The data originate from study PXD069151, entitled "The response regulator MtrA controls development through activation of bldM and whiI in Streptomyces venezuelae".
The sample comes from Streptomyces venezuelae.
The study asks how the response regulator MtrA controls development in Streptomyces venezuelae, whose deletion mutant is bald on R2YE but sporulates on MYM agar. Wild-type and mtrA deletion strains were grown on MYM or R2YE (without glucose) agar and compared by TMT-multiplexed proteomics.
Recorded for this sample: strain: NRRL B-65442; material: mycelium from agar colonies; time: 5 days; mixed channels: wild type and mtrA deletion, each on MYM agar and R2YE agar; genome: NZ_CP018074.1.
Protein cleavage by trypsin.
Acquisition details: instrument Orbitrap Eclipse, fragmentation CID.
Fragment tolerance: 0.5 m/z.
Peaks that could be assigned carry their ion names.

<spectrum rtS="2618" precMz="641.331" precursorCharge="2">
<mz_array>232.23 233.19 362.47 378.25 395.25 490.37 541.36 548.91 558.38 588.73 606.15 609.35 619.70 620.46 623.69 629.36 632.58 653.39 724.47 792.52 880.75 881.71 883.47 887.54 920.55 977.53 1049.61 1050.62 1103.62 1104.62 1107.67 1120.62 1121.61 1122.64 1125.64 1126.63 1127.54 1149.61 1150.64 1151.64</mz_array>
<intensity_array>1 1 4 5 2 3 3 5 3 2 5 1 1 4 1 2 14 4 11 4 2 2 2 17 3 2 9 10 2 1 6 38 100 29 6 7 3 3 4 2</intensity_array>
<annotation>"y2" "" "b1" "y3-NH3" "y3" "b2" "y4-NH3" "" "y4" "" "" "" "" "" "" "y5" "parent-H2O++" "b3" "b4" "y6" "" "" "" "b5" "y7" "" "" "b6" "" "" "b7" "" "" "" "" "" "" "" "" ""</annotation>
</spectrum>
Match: [TMTpro]-GQYAYYGR [0.99]
Mods: a TMTpro tag on the N-terminus | Molecular formula: C53[13C]7H85N13[15N]2O16 | Matched intensity: 29% | Cleavages seen: 7 of 7 | Precursor neutral mass: 1280.647 Da